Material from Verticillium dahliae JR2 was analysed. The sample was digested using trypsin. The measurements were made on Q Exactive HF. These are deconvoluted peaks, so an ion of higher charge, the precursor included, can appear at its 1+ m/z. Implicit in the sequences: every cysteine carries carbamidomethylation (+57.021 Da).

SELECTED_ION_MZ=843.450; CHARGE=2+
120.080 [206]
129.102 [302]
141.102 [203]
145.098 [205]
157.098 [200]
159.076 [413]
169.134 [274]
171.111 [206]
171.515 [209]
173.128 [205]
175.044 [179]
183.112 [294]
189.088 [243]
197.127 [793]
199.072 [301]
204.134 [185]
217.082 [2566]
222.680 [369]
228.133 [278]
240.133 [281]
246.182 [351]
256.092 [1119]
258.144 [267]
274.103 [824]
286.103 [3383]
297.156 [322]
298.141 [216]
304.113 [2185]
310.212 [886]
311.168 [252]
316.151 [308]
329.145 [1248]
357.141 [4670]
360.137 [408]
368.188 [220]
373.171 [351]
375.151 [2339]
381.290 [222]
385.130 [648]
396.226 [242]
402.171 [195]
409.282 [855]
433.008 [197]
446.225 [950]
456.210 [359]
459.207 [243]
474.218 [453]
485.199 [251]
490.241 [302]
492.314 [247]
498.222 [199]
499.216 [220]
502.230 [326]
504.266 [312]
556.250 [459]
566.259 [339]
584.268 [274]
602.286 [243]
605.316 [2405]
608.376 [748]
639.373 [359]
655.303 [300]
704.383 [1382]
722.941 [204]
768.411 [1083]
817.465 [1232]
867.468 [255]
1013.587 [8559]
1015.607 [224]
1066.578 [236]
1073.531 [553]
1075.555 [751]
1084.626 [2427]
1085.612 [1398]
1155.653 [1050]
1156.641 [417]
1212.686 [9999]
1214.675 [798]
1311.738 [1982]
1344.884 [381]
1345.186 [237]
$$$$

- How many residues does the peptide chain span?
  Its length is 17 residues.

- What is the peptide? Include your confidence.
  TDSAVGAAPVLVTEEVK (0.99)

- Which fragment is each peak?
  y2 (246.182) | y4 (504.266) | y5 (605.316) | y6 (704.383) | y7 (817.465) | y9 (1013.587) | y10 (1084.626) | y11 (1155.653) | y12 (1212.686) | y13 (1311.738) | b2 (217.082) | b3 (304.113) | b4 (375.151) | b5 (474.218) | b7 (602.286) | y1-H2O (129.102) | b2-H2O (199.072) | b3-H2O (286.103) | b4-H2O (357.141) | b5-H2O (456.210) | b7-H2O (584.268) | b8-H2O (655.303) | a2 (189.088) | a5 (446.225) | internal-VG (157.098) | internal-SA (159.076) | internal-PV-CO (169.134) | internal-AV (171.111) | internal-PV (197.127) | internal-AVG (228.133) | internal-AAP (240.133) | internal-DSA-H2O (256.092) | internal-SAV (258.144) | internal-DSA (274.103) | internal-GAAP (297.156) | internal-PVL (310.212) | internal-TEE (360.137) | internal-DSAV (373.171) | internal-PVLV (409.282) | internal-VTEE (459.207) | internal-PVLVTE (639.373)

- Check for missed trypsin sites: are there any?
  No site was missed.

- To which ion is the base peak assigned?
  The peak at m/z 1212.686 is the ion y12, which here means the last 12 residues (GAAPVLVTEEVK), charge 1+.